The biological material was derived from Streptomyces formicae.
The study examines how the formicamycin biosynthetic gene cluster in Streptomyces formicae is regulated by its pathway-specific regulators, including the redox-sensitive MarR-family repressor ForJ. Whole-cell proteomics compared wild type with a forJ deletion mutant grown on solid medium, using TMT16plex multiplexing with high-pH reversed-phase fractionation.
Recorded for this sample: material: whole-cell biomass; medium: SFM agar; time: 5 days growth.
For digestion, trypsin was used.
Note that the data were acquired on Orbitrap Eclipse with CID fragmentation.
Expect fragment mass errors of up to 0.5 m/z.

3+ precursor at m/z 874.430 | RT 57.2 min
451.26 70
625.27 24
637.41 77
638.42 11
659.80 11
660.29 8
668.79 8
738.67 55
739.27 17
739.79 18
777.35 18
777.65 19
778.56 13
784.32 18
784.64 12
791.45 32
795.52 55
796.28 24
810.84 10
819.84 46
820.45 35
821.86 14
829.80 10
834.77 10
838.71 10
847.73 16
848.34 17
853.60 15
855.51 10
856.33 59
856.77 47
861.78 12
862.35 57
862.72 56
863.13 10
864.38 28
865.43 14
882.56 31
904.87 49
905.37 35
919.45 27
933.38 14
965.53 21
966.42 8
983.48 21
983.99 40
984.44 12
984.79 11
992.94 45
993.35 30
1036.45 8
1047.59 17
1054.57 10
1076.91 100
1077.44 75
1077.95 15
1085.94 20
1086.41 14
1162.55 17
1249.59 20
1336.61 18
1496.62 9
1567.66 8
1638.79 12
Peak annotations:
451.26: y1
625.27: b9(2+)
637.41: y2
638.42: y2 isotope
659.80: b10-H2O(2+)
668.79: b10(2+)
738.67: y3
784.32: b12(2+)
791.45: b5
795.52: y4
819.84: b13(2+)
882.56: y5
904.87: b15-H2O(2+)
919.45: b6
965.53: y15(2+) or y6-H2O
983.48: y6
983.99: b17-H2O(2+)
992.94: b17(2+)
1036.45: y7-H2O
1047.59: b7
1054.57: y7
1076.91: b18-H2O(2+)
1085.94: b18(2+)
1162.55: b8
1249.59: b9
1336.61: b10
1496.62: b11
1567.66: b12
1638.79: b13
Peptide candidates: {"(+304.21)-DGTNVQQDSSC(+57.02)AATSGTWK(+304.21)": "99%"}
PTMs: a TMTpro tag on the N-terminus, carbamidomethylation on C11 and a TMTpro tag on K19
Molecular formula: C96[13C]14H175N27[15N]4O40S
Calculated monoisotopic mass: 2620.2684 Da
Bonds covered: 14 of 18
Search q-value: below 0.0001
Protein match: Putative secreted protein (KY5_2415, A0A291Q7G2)
Location: 87-105
Order not shown by the fragments: D1-V5